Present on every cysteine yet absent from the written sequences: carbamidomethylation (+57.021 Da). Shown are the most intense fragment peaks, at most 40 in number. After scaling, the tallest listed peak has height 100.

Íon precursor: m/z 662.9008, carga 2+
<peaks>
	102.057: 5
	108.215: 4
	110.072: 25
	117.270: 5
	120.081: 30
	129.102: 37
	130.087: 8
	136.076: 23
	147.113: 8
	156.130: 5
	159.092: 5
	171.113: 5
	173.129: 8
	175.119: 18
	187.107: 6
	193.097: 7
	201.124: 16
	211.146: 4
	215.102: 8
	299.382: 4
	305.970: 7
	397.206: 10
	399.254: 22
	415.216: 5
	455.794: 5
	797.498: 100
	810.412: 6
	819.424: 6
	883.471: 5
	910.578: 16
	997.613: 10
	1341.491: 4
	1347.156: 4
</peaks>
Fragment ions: 797.50 [y7], 399.25 [y7^2+], 175.12 [y1], 201.12 [int(LS)], 910.58 [y8], 997.61 [y9], 397.21 [b4-H2O], 173.13 [int(LS-CO)], 215.10 [b2], 187.11 [a2], 415.22 [b4], 171.11 [int(IG)], 455.79 [y8^2+], 211.15 [int(LP)]
Likeliest peptide: VDLSLPNIGIKR
Match probability: 90%
Close rivals: none in contention
Mods: none; Formula: C59H105N17O17; Precursor mass error: -0.3 ppm; Matched intensity: 54%; Cleavages seen: 5 of 11; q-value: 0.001; From protein: Mevalonate kinase (MVK, Q03426); Position in protein: 49-60; Taxon: Homo sapiens; Precursor neutral mass: 1323.787 Da; Stretches of unproven order: V1-D2, P6-K11

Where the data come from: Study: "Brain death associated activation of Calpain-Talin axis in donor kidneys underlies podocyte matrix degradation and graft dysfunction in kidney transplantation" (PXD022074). The sample originates from Homo sapiens. Sample details: run type: fraction series; material: kidney cortex biopsy, pooled; fraction: gel slice 15. The sample was digested using trypsin. Instrument | Q Exactive HF.